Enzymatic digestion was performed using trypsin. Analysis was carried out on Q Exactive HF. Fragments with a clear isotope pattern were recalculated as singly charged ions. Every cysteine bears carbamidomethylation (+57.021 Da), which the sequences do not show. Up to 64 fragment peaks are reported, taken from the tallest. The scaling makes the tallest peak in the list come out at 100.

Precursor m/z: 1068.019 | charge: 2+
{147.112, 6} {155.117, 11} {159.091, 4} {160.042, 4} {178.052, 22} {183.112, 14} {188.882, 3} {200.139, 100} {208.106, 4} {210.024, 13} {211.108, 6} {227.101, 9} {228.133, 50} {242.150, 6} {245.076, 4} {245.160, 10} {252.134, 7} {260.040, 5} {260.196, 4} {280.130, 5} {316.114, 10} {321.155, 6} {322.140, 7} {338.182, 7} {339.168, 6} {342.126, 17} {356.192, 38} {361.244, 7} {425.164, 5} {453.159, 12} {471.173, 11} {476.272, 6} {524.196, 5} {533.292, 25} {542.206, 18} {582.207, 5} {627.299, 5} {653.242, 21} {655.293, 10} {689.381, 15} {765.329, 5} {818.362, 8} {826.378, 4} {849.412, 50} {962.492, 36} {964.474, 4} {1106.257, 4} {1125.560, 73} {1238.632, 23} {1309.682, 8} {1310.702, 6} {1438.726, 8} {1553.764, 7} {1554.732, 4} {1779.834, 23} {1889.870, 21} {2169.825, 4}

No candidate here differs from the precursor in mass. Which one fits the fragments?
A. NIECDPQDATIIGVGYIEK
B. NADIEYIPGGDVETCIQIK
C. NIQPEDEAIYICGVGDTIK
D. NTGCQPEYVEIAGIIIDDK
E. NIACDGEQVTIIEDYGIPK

The answer is C, NIQPEDEAIYICGVGDTIK.

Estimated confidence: 99%
Ions assigned: y1 147.112; a2 200.139; b2-NH3 211.108; internal-PE 227.101; b2 228.133; internal-IQ 242.150; internal-ED 245.076; y2 260.196; internal-DEA 316.114; b3-H2O 338.182; b3-NH3 339.168; internal-PED 342.126; b3 356.192; y3 361.244; internal-PEDE 471.173; y4 476.272; y5 533.292; internal-PEDEA 542.206; internal-PEDEAI 655.293; y7 689.381; y8 849.412; y9 962.492; y10 1125.560; y11 1238.632; y12 1309.682; y13 1438.726; y14 1553.764; y16 1779.834; y17-H2O 1889.870